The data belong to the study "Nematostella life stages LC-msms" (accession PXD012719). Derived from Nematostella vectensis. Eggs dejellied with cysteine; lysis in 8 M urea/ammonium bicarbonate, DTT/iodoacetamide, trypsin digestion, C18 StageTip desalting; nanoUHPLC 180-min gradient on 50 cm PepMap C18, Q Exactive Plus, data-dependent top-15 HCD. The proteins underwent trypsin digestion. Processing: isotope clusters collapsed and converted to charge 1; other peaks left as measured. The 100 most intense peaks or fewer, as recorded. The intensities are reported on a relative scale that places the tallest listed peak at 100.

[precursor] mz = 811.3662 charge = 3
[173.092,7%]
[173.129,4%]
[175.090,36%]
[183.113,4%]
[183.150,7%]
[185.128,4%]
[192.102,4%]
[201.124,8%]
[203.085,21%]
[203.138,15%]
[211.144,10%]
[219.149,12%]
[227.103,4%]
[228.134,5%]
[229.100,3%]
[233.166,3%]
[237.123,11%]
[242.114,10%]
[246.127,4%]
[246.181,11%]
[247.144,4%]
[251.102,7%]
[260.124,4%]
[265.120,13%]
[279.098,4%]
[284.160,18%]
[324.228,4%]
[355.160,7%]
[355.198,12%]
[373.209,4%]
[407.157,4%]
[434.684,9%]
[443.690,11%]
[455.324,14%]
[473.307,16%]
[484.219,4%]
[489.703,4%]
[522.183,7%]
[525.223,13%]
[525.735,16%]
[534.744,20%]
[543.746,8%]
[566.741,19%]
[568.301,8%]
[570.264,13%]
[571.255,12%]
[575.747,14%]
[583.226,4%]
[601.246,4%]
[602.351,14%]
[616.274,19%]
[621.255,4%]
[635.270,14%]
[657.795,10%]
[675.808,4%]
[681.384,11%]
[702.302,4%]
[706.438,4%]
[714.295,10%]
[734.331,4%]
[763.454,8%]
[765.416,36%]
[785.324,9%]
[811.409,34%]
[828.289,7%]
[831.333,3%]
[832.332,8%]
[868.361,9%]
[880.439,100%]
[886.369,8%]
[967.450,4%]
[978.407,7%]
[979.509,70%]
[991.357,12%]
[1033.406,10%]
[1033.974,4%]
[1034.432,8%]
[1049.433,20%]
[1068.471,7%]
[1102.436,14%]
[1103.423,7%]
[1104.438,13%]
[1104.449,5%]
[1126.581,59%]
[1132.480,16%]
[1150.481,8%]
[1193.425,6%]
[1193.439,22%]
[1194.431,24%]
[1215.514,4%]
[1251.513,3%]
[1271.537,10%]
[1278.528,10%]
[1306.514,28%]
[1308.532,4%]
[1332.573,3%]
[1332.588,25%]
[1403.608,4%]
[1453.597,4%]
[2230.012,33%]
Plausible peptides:
1. AMYDQGHTEC(+57.02)IFVDYENIVK (secure, 99%)
Calculated mass: 2431.0824 Da
Intensity explained: 43%
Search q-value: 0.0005
Observed mass: 2431.077 Da
Order taken from the database: A1-M2, D4-E9, N17-I18, V19-K20
Fragment annotation: 880.439 y7; 979.509 y8; 1126.581 y9; 175.090 a2; 765.416 y6; 2230.012 y18; 1306.514 b11; 1193.439 b10; 203.085 b2; 473.307 y4; 602.351 y5; 219.149 internal-FV-CO; 246.181 y2; 1278.528 a11; 1033.406 b9; 251.102 internal-YD-CO; 522.183 internal-DYEN; 228.134 internal-NI; 1453.597 b12; 247.144 internal-FV; 279.098 internal-YD; 1033.974 y17^2; 967.450 y16-H2O^2; 407.157 internal-YDQ